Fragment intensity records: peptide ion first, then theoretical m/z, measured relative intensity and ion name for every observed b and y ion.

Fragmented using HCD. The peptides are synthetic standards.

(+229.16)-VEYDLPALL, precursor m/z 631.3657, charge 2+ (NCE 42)
m/z=132.102 rel_int=0.02 ann=y1
m/z=245.186 rel_int=0.06 ann=y2
m/z=329.239 rel_int=0.09 ann=b1
m/z=413.276 rel_int=0.02 ann=y4
m/z=458.281 rel_int=0.14 ann=b2
m/z=621.345 rel_int=0.07 ann=b3
m/z=736.371 rel_int=1.00 ann=b4
m/z=849.456 rel_int=0.41 ann=b5
m/z=946.508 rel_int=0.07 ann=b6
m/z=1017.545 rel_int=0.05 ann=b7

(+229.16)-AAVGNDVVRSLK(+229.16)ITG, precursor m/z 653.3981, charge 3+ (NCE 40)
m/z=177.087 rel_int=0.06 ann=y2
m/z=301.207 rel_int=0.42 ann=b1
m/z=372.244 rel_int=0.56 ann=b2
m/z=471.313 rel_int=0.40 ann=b3
m/z=502.327 rel_int=0.05 ann=y7++
m/z=528.334 rel_int=0.15 ann=b4
m/z=551.861 rel_int=0.05 ann=y8++
m/z=556.325 rel_int=0.12 ann=b9++
m/z=599.841 rel_int=0.04 ann=b10++
m/z=601.395 rel_int=0.68 ann=y9++
m/z=642.377 rel_int=0.16 ann=b5
m/z=647.429 rel_int=0.18 ann=y4
m/z=656.383 rel_int=0.04 ann=b11++
m/z=658.909 rel_int=0.04 ann=y10++
m/z=744.441 rel_int=0.11 ann=y12++
m/z=757.404 rel_int=1.00 ann=b6
m/z=760.513 rel_int=0.11 ann=y5
m/z=793.975 rel_int=0.07 ann=y13++
m/z=829.494 rel_int=0.18 ann=y14++
m/z=847.545 rel_int=0.24 ann=y6
m/z=856.473 rel_int=0.24 ann=b7
m/z=955.541 rel_int=0.07 ann=b8
m/z=1003.646 rel_int=0.02 ann=y7
m/z=1102.715 rel_int=0.02 ann=y8
m/z=1311.758 rel_int=0.02 ann=b11
m/z=1487.874 rel_int=0.04 ann=y12

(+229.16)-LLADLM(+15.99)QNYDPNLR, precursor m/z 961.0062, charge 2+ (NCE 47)
m/z=175.119 rel_int=0.32 ann=y1
m/z=288.203 rel_int=0.07 ann=y2
m/z=343.254 rel_int=0.47 ann=b1
m/z=402.246 rel_int=0.02 ann=y3
m/z=456.338 rel_int=0.20 ann=b2
m/z=499.299 rel_int=1.00 ann=y4
m/z=527.375 rel_int=0.08 ann=b3
m/z=642.402 rel_int=0.32 ann=b4
m/z=755.486 rel_int=0.05 ann=b5

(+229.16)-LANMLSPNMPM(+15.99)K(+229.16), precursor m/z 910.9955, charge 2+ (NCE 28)
m/z=343.254 rel_int=0.50 ann=b1
m/z=376.276 rel_int=0.25 ann=y1
m/z=414.291 rel_int=0.25 ann=b2
m/z=528.334 rel_int=0.25 ann=b3
m/z=620.364 rel_int=0.50 ann=y3
m/z=659.375 rel_int=0.50 ann=b4
m/z=772.459 rel_int=0.75 ann=b5
m/z=859.491 rel_int=1.00 ann=b6
m/z=962.500 rel_int=0.50 ann=y6
m/z=1049.532 rel_int=0.25 ann=y7

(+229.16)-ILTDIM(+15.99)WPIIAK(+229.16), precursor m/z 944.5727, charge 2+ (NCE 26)
m/z=343.254 rel_int=0.50 ann=b1
m/z=376.276 rel_int=0.40 ann=y1
m/z=447.313 rel_int=0.49 ann=y2
m/z=456.338 rel_int=0.39 ann=b2
m/z=557.386 rel_int=0.21 ann=b3
m/z=560.397 rel_int=0.27 ann=y3
m/z=672.413 rel_int=0.89 ann=b4
m/z=770.534 rel_int=1.00 ann=y5
m/z=773.449 rel_int=0.03 ann=y11++
m/z=785.497 rel_int=0.43 ann=b5
m/z=932.532 rel_int=0.39 ann=b6
m/z=956.613 rel_int=0.39 ann=y6
m/z=1103.648 rel_int=0.22 ann=y7
m/z=1118.612 rel_int=0.48 ann=b7
m/z=1216.733 rel_int=0.33 ann=y8
m/z=1328.749 rel_int=0.12 ann=b9
m/z=1331.760 rel_int=0.11 ann=y9
m/z=1432.807 rel_int=0.17 ann=y10
m/z=1441.833 rel_int=0.15 ann=b10
m/z=1512.870 rel_int=0.12 ann=b11
m/z=1545.891 rel_int=0.18 ann=y11

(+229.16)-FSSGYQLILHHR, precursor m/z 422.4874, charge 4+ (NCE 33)
m/z=175.119 rel_int=0.35 ann=y1
m/z=225.122 rel_int=0.20 ann=y3++
m/z=281.664 rel_int=0.21 ann=y4++
m/z=312.178 rel_int=0.40 ann=y2
m/z=338.206 rel_int=0.23 ann=y5++
m/z=377.239 rel_int=0.39 ann=b1
m/z=394.748 rel_int=0.22 ann=y6++
m/z=449.237 rel_int=0.49 ann=y3
m/z=458.777 rel_int=0.09 ann=y7++
m/z=464.271 rel_int=0.31 ann=b2
m/z=540.309 rel_int=0.06 ann=y8++
m/z=551.303 rel_int=0.27 ann=b3
m/z=562.321 rel_int=0.59 ann=y4
m/z=568.820 rel_int=0.06 ann=y9++
m/z=608.324 rel_int=1.00 ann=b4
m/z=675.405 rel_int=0.35 ann=y5
m/z=771.387 rel_int=0.09 ann=b5
m/z=788.489 rel_int=0.14 ann=y6
m/z=916.548 rel_int=0.02 ann=y7

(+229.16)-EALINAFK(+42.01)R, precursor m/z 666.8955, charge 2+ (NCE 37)
m/z=175.119 rel_int=1.00 ann=y1
m/z=345.224 rel_int=0.12 ann=y2
m/z=359.213 rel_int=0.78 ann=b1
m/z=430.250 rel_int=0.54 ann=b2
m/z=543.334 rel_int=0.82 ann=b3
m/z=563.330 rel_int=0.08 ann=y4
m/z=656.418 rel_int=0.42 ann=b4
m/z=677.373 rel_int=0.20 ann=y5
m/z=770.461 rel_int=0.41 ann=b5
m/z=790.457 rel_int=0.19 ann=y6
m/z=841.498 rel_int=0.29 ann=b6
m/z=903.541 rel_int=0.11 ann=y7
m/z=974.578 rel_int=0.17 ann=y8
m/z=988.567 rel_int=0.11 ann=b7